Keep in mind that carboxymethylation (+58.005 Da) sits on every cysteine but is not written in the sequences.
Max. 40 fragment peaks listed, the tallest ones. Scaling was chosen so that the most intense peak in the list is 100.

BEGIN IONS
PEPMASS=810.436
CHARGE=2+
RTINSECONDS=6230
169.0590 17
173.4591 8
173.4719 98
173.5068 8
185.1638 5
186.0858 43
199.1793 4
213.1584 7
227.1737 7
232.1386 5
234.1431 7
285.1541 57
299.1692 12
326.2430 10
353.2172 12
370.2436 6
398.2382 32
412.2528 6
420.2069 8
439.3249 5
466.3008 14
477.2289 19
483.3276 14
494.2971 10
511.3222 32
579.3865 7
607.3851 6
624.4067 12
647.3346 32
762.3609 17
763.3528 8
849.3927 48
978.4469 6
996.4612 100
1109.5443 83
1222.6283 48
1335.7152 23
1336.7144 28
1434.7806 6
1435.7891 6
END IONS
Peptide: GQVLLIFSDGLGGESK 99%
Elemental formula: C72H118N18O24; Calculated monoisotopic mass: 1618.8566 Da; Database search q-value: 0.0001; Neutral mass: 1618.857 Da
Matched peaks:
996.4612	y(10)
1109.5443	y(11)
285.1541	b(3)
1222.6283	y(12)
849.3927	y(9)
186.0858	b(2)
511.3222	b(5)
647.3346	y(7)
398.2382	b(4)
1336.7144	y(13) iso1
1335.7152	y(13)
477.2289	y(5)
169.0590	b(2)-NH3
762.3609	y(8)
483.3276	a(5)
624.4067	b(6)
326.2430	int VLL
494.2971	b(5)-NH3
420.2069	y(4)
234.1431	y(2)
213.1584	int VL
227.1737	int LL
607.3851	b(6)-NH3
1435.7891	y(14) iso1
1434.7806	y(14)
978.4469	y(10)-H2O
370.2436	a(4)
439.3249	int VLLI
185.1638	int VL-CO
199.1793	int LL-CO

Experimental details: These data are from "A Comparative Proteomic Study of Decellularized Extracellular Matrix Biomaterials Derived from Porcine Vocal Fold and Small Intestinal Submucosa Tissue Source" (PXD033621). In terms of species, the sample is from Sus scrofa. Cleaved with trypsin. Analysis was carried out on Orbitrap Fusion.